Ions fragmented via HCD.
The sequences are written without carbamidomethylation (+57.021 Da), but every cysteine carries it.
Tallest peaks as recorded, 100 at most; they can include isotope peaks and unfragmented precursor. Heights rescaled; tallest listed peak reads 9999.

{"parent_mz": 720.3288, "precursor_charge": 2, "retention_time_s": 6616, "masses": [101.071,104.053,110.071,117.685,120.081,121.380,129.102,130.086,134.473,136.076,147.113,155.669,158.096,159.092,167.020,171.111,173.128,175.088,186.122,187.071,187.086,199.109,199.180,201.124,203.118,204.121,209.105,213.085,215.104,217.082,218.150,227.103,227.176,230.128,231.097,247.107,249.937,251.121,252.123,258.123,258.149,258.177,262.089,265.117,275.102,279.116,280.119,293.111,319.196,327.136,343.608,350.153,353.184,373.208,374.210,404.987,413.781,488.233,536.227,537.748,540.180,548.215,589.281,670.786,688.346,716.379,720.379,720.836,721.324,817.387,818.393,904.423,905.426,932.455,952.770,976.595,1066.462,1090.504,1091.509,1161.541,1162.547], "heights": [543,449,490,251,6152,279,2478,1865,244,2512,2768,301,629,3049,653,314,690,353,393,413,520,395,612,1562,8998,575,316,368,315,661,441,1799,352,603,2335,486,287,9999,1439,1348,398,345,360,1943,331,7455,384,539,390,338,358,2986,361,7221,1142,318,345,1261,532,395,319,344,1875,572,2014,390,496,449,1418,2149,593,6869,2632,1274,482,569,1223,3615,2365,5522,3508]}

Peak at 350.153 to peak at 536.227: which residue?
A gap of 186.074 fits tryptophan (W), residue mass 186.079.

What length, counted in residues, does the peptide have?
Number of residues: 12.

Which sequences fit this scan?
1. FMAWSEVTDPEK (prob. 99%)

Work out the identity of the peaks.
m/z 104.053: M immonium
m/z 120.081: F immonium
m/z 129.102: y1-H2O
m/z 130.086: y1-NH3
m/z 147.113: y1
m/z 159.092: W immonium
m/z 173.128: internal-VT-CO
m/z 199.109: internal-PE-CO
m/z 201.124: internal-VT
m/z 213.085: internal-DP
m/z 217.082: internal-SE
m/z 227.103: internal-PE
m/z 230.128: internal-AW-CO
m/z 251.121: a2
m/z 252.123: a2 isotope
m/z 258.123: internal-AW
m/z 279.116: b2
m/z 280.119: b2 isotope
m/z 350.153: b3
m/z 373.208: y3
m/z 374.210: y3 isotope
m/z 488.233: y4
m/z 536.227: b4
m/z 589.281: y5
m/z 688.346: y6
m/z 817.387: y7
m/z 818.393: y7 isotope
m/z 904.423: y8
m/z 905.426: y8 isotope
m/z 1090.504: y9
m/z 1091.509: y9 isotope
m/z 1161.541: y10
m/z 1162.547: y10 isotope